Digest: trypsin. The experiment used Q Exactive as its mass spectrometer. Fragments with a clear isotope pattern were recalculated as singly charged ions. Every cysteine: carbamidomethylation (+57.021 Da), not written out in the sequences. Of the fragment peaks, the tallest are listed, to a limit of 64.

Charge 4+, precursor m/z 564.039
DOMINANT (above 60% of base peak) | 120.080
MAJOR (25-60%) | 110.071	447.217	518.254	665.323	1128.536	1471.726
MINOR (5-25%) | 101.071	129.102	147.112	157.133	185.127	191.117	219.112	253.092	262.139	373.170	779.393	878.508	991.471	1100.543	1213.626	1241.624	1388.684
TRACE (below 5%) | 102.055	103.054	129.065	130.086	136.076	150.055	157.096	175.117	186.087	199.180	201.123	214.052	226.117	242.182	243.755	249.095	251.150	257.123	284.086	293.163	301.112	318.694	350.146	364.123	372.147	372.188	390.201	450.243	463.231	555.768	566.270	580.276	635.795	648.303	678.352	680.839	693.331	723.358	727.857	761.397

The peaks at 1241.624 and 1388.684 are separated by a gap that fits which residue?
A gap of 147.060 fits phenylalanine (F), residue mass 147.068.

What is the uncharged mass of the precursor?
2252.127 Da, obtained as 4 × (m/z − 1.00728).

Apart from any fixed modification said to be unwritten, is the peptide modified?
Negative.

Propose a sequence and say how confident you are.
ALQHDLTPDHLFTVFAGQDK, confident

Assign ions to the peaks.
  147.112 y1+
  262.139 y2+
  390.201 y3+
  447.217 y4+
  518.254 y5+
  665.323 y6+
  185.127 b2+
  450.243 b4+
  678.352 b6+
  779.393 b7+
  991.471 b9+
  1128.536 b10+
  1241.624 b11+
  1388.684 b12+
  129.102 y1-H2O+
  130.086 y1-NH3+
  372.188 y3-H2O+
  373.170 y3-NH3+
  648.303 y6-NH3+
  761.397 b7-H2O+
  555.768 b10-H2O++
  1471.726 b13-H2O+
  157.133 a2+
  1100.543 a10+
  1213.626 a11+
  129.065 AG internal
  186.087 GQ internal
  191.117 FA-CO internal
  201.123 TV internal
  219.112 FA internal
  251.150 HL internal
  253.092 HD internal
  257.123 AGQ internal
  301.112 GQD internal
  350.146 PDH internal
  372.147 AGQD internal
  463.231 PDHL internal
  101.071 Imm-Q
  110.071 Imm-H
  120.080 Imm-F

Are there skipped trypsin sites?
It has none.